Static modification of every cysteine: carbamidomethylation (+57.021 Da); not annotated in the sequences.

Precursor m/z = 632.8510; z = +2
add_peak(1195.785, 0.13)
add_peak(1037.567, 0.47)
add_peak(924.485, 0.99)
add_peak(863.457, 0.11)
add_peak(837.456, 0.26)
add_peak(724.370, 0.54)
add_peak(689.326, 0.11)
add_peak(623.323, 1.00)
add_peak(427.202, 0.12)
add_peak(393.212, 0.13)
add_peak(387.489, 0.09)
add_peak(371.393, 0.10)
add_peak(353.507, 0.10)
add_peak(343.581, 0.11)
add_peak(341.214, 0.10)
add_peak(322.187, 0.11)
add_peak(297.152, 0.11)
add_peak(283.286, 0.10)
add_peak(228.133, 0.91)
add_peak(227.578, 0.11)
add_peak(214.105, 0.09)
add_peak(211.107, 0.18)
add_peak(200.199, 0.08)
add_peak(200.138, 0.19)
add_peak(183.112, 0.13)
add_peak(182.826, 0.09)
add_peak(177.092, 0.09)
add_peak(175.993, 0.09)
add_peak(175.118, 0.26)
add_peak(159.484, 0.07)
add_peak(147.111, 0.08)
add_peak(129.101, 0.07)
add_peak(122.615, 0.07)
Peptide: INLSLTPVHDR
How sure: 99%
Intensity explained: 70%
Cleavages seen: 7 of 10
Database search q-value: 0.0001
Source protein: Transcriptional regulator, AsnC family (Fjoh_0021, A5FP12)
Protein's organism: Flavobacterium johnsoniae
Measured neutral mass: 1263.687 Da
Fragment ions:
- y1, 175.118
- a2, 200.138
- b2-NH3, 211.107
- b2, 228.133
- b3, 341.214
- y3, 427.202
- y5, 623.323
- y6, 724.370
- y7, 837.456
- y8, 924.485
- y9, 1037.567

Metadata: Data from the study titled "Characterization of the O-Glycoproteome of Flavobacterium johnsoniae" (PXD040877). The analysed material came from Flavobacterium johnsoniae UW101. Recorded for this sample: strain: UW101; material: soluble fraction; extract: SDS-PAGE gel bands, trypsin digest. Proteolytic enzyme: trypsin. These spectra were measured on Orbitrap Fusion Lumos.